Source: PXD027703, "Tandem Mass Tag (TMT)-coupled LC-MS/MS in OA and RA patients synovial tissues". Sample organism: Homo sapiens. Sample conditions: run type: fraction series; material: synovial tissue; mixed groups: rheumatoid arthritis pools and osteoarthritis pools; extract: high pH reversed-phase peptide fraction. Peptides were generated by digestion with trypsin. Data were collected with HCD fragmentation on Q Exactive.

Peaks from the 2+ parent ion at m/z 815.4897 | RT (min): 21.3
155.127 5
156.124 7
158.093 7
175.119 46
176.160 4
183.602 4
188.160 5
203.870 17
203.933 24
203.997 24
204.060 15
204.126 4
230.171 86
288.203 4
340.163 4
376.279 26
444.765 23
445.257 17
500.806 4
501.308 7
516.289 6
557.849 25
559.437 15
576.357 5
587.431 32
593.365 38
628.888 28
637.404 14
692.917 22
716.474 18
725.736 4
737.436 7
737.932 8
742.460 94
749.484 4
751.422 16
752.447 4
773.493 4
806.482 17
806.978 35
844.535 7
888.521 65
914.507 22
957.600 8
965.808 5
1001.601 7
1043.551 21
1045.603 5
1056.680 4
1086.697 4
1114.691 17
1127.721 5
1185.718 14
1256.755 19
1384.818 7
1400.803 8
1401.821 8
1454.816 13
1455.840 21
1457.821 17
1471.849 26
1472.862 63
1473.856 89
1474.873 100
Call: (tmt)-K(tmt)EGDLIAAQAR (prob. 0.99)
Mods: a TMT 6/10/11-plex tag on the N-terminus and a TMT 6/10/11-plex tag on K1 | Molecular formula: C65[13C]8H126N18[15N]2O21 | Bonds covered: 10 of 10 | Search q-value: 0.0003 | Organism: Homo sapiens | Precursor neutral mass: 1628.965 Da
Fragment assignments: y1-NH3 = 158.093; y1 = 175.119; whole tag = 230.171; y4 = 445.257; b5++ = 501.308; y5 = 516.289; b6++ = 557.849; a1 = 559.437; b1 = 587.431; b7++ = 593.365; b8++ = 628.888; b9++ = 692.917; b2 = 716.474; y7 = 742.460; b3 = 773.493; p-H2O++ = 806.482; p-NH3++ = 806.978; b4 = 888.521; y9 = 914.507; b5 = 1001.601; y10 = 1043.551; a6 = 1086.697; b6 = 1114.691; b7 = 1185.718; b8 = 1256.755; b9 = 1384.818; b10 = 1455.840